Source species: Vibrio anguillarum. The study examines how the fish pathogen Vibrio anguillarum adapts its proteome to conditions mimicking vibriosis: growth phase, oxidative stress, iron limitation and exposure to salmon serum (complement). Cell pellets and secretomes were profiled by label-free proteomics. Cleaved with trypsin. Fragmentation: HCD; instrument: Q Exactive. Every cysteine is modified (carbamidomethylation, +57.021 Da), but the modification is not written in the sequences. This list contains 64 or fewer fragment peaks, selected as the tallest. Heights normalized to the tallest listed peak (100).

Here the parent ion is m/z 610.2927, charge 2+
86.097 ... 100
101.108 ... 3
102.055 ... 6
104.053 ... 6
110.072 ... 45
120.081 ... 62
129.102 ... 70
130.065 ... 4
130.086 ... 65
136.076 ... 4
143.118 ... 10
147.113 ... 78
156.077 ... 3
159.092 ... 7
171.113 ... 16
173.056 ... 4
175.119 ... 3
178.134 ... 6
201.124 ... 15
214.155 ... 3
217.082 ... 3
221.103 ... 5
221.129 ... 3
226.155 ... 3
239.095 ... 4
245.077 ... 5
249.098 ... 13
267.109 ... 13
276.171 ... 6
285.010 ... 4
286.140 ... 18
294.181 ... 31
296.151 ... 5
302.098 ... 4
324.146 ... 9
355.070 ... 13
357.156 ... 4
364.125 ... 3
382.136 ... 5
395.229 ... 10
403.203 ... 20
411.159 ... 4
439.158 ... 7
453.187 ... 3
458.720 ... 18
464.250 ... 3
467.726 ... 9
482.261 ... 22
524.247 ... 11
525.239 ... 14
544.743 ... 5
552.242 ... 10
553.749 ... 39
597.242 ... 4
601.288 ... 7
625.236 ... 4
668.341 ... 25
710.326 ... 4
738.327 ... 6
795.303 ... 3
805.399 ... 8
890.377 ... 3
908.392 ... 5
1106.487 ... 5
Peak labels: 147.113: y1 +K, 294.181: y2 +F, 395.229: y3 +T, 482.261: y4 +S, 668.341: y5 +W, 805.399: y6 +H, 403.203: y6^2, 467.726: y7^2 +E, 525.239: y8^2 +D, 1106.487: y9 +G, 553.749: y9^2, 171.113: b2 +LG, 286.140: b3 +D, 552.242: b5 +EH, 738.327: b6 +W, 129.102: y1-H2O, 130.086: y1-NH3, 276.171: y2-H2O, 464.250: y4-H2O, 458.720: y7-H2O^2, 544.743: y9-H2O^2, 908.392: b8-H2O, 143.118: a2, 524.247: a5, 710.326: a6, 601.288: prec-H2O^2, 173.056: int(GD), 217.082: int(DE-CO), 245.077: int(DE), 249.098: int(EH-H2O), 267.109: int(EH), 296.151: int(HW-CO), 302.098: int(GDE), 324.146: int(HW), 364.125: int(DEH-H2O), 382.136: int(DEH), 439.158: int(GDEH), 453.187: int(EHW), 86.097: immonium L/I, 101.108: immonium K, 102.055: immonium E, 110.072: immonium H, 120.081: immonium F, 159.092: immonium W
Proposed peptide: LGDEHWSTFK, probability 99%
Formula: C56H78N14O17
Explained intensity: 89%
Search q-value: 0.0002
Taxon: Vibrio anguillarum
Neutral mass: 1218.571 Da